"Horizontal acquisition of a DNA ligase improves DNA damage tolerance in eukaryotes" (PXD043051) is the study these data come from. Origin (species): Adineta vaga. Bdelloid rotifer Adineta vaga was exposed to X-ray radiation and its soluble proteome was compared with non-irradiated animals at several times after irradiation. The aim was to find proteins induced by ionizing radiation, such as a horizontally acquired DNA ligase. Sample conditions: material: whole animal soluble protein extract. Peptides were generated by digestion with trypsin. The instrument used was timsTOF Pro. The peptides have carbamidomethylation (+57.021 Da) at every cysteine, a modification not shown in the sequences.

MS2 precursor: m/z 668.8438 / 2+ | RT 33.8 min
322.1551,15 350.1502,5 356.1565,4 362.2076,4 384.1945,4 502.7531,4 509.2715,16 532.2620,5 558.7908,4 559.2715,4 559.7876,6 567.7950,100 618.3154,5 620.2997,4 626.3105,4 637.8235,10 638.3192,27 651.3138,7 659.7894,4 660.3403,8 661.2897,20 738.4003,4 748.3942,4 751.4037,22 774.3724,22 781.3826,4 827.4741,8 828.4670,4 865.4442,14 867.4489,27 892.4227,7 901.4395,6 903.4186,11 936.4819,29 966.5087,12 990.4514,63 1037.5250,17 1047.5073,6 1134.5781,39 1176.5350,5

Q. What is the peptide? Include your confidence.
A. TTPTANLEFQSK (0.99)

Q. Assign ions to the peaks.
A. y3 at 362.2076, y4 at 509.2715, y5 at 638.3192, y6 at 751.4037, y7 at 865.4442, y8 at 936.4819, y9 at 1037.5250, y10 at 1134.5781, y10++ at 567.7950, y11++ at 618.3154, y5-H2O at 620.2997, y10-H2O++ at 558.7908, y10-NH3++ at 559.2715, p-NH3++ at 660.3403

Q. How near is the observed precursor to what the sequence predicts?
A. The calculated m/z comes out at 668.8408, for an error of +4.5 ppm.